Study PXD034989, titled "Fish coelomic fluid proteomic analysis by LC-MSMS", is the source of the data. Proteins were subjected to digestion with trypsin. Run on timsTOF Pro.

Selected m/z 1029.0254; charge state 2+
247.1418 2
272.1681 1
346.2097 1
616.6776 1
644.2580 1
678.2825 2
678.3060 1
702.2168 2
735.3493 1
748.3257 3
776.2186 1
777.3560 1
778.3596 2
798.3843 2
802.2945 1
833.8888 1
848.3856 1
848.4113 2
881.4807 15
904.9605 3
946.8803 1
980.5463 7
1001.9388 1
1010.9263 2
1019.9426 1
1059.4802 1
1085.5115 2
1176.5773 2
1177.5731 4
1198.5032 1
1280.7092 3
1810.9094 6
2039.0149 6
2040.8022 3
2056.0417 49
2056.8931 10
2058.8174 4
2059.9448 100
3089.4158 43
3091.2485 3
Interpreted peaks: 272.1681 -> y2 +PR; 881.4807 -> y8; 980.5463 -> y9 +V; 1280.7092 -> y12 +ATQ; 1810.9094 -> y17; 247.1418 -> b2 +VF; 346.2097 -> b3 +V; 678.2825 -> b6 +DGC[+57.0215]; 777.3560 -> b7 +V; 848.3856 -> b8 +A; 1176.5773 -> b11 +TQV; 1059.4802 -> b10-H2O
Proposed peptide: VFVDGC[+57.0215]VATQVPDVNALPR [probable, 90%]
PTMs: carbamidomethylation on C6
Monoisotopic mass: 2056.0412 Da
Mass error: -2.4 ppm
Share of listed intensity explained: 15%
Backbone bonds with an ion: 8 of 18
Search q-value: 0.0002
Measured neutral mass: 2056.036 Da
Order not fixed by the main ion series: V1-F2, D4-C6, T9-Q10, P12-L17, P18-R19